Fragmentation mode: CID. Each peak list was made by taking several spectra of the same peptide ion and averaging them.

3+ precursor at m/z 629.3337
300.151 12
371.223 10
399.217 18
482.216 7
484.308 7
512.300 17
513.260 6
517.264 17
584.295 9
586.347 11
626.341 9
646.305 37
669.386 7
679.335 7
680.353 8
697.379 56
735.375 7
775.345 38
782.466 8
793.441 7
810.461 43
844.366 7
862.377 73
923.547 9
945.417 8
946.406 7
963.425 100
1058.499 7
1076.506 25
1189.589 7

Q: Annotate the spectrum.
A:
* 517.264 = y4
* 646.305 = y5
* 775.345 = y6
* 862.377 = y7
* 963.425 = y8
* 482.216 = y8^2
* 1076.506 = y9
* 1189.589 = y10
* 300.151 = b3
* 399.217 = b4
* 512.300 = b5
* 697.379 = b7
* 810.461 = b8
* 923.547 = b9
* 844.366 = y7-18
* 945.417 = y8-18
* 946.406 = y8-17
* 1058.499 = y9-18
* 735.375 = y13-18^2
* 680.353 = b7-17
* 793.441 = b8-17
* 371.223 = a4
* 484.308 = a5
* 669.386 = a7
* 782.466 = a8

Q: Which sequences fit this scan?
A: IADVLGQLLTSEENVER
ID confidence: confident, 99%

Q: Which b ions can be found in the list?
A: b3, b4, b5, b7, b8 and b9.